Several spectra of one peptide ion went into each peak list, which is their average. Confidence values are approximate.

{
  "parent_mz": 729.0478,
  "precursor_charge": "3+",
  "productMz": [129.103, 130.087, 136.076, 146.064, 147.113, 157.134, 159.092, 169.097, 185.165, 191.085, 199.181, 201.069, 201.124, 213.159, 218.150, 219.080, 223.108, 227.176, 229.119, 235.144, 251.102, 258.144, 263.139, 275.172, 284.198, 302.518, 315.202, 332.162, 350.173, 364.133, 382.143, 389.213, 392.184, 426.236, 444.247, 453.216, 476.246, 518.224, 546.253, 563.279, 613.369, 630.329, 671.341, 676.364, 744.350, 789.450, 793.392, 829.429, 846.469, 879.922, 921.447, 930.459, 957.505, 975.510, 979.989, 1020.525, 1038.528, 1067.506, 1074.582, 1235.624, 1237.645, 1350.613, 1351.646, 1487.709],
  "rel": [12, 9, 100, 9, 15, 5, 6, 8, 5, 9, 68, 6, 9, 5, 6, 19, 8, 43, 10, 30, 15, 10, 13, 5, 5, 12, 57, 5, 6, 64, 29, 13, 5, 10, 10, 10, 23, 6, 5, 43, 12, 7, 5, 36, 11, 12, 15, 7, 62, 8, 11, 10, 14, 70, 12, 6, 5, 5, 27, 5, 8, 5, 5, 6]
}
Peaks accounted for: y(1)+ at 147.113 | y(2)+ at 218.150 | y(3)+ at 315.202 | y(4)+ at 444.247 | y(5)+ at 630.329 | y(6)+ at 793.392 | y(7)+ at 921.447 | y(8)+ at 1020.525 | y(10)+ at 1235.624 | y(11)+ at 1350.613 | y(12)+ at 1487.709 | y(12)++ at 744.350 | y(15)++ at 879.922 | y(16)++ at 930.459 | y(17)++ at 979.989 | b(2)+ at 227.176 | y(1)-H2O+ at 129.103 | y(1)-NH3+ at 130.087 | y(2)-NH3+ at 201.124 | y(4)-H2O+ at 426.236 | b(17)-H2O++ at 975.510 | a(2)+ at 199.181 | internal-PA at 169.097 | internal-LV-CO at 185.165 | internal-LV at 213.159 | internal-LHDS at 453.216 | imm Y at 136.076 | imm W at 159.092
Sequences that fit:
* LLVTTGLHDSQVQYWEPAK, 0.99
Calculated mass: 2184.1215 Da | Matched intensity: 49% | Species: Escherichia coli | Residues the ladder does not order: T5-L7, S10-Q11

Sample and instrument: The material is from Escherichia coli. Fragmented using HCD.